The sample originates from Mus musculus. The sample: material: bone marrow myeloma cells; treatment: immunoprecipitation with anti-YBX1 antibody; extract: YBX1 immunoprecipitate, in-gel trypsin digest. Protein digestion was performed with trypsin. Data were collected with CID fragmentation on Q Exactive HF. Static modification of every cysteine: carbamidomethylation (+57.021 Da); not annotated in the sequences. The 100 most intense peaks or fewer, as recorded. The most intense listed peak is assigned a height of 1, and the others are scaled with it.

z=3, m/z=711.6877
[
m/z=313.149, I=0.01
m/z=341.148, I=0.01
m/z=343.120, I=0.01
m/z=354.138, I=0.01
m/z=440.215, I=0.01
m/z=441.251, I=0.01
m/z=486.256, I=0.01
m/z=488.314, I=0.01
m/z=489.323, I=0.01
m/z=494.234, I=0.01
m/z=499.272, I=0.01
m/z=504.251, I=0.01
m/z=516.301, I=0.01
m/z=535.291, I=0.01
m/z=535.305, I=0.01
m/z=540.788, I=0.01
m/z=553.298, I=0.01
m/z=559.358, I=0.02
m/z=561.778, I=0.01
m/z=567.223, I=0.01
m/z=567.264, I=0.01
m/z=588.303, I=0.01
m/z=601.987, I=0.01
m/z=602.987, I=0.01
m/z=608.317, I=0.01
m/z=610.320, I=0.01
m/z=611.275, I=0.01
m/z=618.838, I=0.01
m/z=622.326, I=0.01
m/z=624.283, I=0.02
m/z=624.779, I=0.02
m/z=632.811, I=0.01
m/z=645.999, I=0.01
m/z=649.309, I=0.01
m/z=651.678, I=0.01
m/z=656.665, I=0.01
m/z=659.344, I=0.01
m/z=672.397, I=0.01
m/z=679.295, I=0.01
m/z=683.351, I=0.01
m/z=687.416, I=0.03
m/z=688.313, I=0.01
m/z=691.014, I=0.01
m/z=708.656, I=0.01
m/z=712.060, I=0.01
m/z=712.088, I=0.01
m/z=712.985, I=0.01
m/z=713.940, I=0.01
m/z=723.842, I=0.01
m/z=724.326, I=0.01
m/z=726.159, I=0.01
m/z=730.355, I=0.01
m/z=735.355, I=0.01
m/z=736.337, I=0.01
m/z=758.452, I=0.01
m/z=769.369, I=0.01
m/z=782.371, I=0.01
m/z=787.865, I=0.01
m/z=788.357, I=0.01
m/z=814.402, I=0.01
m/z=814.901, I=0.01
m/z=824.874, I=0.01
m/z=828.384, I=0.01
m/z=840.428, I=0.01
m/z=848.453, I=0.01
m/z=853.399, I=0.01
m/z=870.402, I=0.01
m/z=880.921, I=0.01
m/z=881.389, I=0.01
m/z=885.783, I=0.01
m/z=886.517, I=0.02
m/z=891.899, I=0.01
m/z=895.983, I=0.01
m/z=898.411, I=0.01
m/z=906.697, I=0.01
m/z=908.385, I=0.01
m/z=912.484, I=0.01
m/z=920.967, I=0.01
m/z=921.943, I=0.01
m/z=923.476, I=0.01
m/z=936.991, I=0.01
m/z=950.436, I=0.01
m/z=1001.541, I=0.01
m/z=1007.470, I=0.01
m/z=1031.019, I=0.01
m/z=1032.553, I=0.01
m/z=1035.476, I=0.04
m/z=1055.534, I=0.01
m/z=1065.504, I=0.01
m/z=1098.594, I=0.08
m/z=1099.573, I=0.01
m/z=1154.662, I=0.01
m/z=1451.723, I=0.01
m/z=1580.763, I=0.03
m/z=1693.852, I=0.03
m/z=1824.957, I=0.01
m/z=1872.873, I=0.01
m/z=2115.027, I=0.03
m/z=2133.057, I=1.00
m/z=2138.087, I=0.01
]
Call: [Glu->pyro-Glu]-EAEKLESEHPDQAQAILSR
Match probability: 0.70
Precursor neutral mass: 2132.041 Da
Fragment assignments: 341.148 [int. PDQ]; 440.215 [b4+]; 488.314 [y4+]; 535.291 [b5-H2O+]; 540.788 [y10-H2O++]; 553.298 [b5+]; 559.358 [y5+]; 624.283 [b11++]; 624.779 [b11++ 13C]; 687.416 [y6+]; 688.313 [b12++]; 758.452 [y7+]; 769.369 [b7+]; 782.371 [y14-NH3++]; 787.865 [b14++]; 881.389 [b8-NH3+]; 886.517 [y8+]; 898.411 [b8+]; 1001.541 [y9+]; 1035.476 [b9+]; 1098.594 [y10+]; 1451.723 [y13+]; 1580.763 [y14+]; 1693.852 [y15+]; 2133.057 [prec+]